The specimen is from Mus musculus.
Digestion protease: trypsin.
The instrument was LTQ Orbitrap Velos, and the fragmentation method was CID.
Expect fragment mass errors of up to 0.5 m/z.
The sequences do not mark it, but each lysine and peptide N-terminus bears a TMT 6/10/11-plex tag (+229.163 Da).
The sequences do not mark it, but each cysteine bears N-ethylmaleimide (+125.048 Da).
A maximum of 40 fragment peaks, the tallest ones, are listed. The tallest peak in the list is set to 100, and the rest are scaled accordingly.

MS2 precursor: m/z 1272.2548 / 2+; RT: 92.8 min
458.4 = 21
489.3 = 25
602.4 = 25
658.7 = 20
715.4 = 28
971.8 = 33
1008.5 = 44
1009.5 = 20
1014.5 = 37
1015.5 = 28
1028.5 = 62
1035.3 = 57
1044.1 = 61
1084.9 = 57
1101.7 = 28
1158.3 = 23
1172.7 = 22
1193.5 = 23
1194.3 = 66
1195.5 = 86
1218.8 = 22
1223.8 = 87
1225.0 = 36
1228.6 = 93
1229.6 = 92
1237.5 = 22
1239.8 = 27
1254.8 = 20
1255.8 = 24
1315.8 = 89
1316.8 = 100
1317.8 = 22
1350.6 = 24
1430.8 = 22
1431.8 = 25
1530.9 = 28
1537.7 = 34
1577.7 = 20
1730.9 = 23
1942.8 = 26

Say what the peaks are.
489.3 is y2 | 602.4 is y3 | 1315.8 is y7 | 1430.8 is y8 | 458.4 is b2 | 715.4 is b4 | 1014.5 is b7 | 1228.6 is b9 | 971.8 is b13^2 | 1028.5 is b14^2 | 1084.9 is b15^2 | 1015.5 is b7+i

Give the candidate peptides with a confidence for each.
LDQEVAEVDKNIELLK
Reliability: very strong, 99%